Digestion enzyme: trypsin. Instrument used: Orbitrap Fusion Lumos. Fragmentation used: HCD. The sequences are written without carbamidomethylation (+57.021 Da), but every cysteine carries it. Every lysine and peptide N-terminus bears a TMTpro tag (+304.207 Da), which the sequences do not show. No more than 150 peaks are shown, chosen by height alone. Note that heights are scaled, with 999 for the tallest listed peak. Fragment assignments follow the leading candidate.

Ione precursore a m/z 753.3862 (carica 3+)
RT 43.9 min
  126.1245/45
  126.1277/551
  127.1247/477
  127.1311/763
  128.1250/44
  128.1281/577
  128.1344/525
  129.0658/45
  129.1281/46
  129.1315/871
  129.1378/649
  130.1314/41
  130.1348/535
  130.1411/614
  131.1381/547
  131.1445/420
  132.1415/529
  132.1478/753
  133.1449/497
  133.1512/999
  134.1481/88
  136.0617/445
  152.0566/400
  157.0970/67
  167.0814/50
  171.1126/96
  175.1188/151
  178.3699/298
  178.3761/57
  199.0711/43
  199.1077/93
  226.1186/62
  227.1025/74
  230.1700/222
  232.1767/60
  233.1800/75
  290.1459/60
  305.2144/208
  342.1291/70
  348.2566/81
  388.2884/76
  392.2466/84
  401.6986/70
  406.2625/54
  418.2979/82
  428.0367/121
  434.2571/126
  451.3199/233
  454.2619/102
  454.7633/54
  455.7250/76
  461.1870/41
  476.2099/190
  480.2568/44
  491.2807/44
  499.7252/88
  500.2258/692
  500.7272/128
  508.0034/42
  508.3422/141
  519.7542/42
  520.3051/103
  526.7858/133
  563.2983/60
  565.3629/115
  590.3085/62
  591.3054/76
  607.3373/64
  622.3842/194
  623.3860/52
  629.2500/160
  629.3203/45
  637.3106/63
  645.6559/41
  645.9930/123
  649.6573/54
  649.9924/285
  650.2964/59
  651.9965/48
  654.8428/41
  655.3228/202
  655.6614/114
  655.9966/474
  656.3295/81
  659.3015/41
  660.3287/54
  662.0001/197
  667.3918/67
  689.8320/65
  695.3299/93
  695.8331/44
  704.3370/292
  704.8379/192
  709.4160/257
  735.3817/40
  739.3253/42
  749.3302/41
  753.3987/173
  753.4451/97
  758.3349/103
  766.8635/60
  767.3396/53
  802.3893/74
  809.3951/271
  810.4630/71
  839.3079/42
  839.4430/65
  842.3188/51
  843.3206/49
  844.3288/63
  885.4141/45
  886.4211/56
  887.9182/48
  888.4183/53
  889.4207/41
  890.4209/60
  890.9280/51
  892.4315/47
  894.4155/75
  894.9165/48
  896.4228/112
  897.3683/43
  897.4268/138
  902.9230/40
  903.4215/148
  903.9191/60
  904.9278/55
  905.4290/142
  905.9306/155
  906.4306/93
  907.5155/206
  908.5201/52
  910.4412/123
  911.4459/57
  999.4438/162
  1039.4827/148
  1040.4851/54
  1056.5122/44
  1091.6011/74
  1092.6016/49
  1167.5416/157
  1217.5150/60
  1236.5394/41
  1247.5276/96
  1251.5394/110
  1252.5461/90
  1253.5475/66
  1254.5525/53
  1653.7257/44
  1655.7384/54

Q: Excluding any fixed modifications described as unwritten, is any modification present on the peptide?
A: The answer is no.

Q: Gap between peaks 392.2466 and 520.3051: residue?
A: That is a gap of 128.0585, so it matches glutamine (Q) (residue mass 128.0586).

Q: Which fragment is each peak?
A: reporter at 133.15 | reporter at 129.13 | reporter at 127.13 | reporter at 132.15 | reporter at 129.14 | reporter at 130.14 | reporter at 128.13 | reporter at 126.13 | reporter at 131.14 | reporter at 130.13 | reporter at 132.14 | reporter at 128.13 | reporter at 133.14 | reporter at 127.12 | reporter at 131.14 | b5 at 809.40 | y5 at 709.42 | y1 at 451.32 | cleaved tag at 305.21 | y7 at 907.52 | y4 at 622.38 | b8 at 1167.54 | b7 at 1039.48 | y2 at 508.34 | b6 at 910.44 | y3 at 565.36 | b2 at 520.31 | y7++ at 454.26 | reporter at 134.15 | b1 at 392.25 | y9 at 1091.60 | y6 at 810.46 | b3 at 607.34 | b3-NH3 at 590.31 | b6 isotope at 911.45 | y7++ isotope at 454.76 | b7 isotope at 1040.49 | y7 isotope at 908.52 | y4 isotope at 623.39 | y9 isotope at 1092.60 | b6-H2O at 892.43 | reporter at 129.13 | reporter at 126.12 | reporter at 128.13 | reporter at 130.13

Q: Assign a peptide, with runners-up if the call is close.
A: SQSSDTEQPSPTSGGGK - 99%

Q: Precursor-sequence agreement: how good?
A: Theoretical m/z 753.3846; mass error +2.1 ppm.

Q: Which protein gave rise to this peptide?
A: Eukaryotic translation initiation factor 4B (Eif4b, Q8BGD9), residues 495 to 511.

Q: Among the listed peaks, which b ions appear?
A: b1, b2, b3, b5, b6, b7 and b8.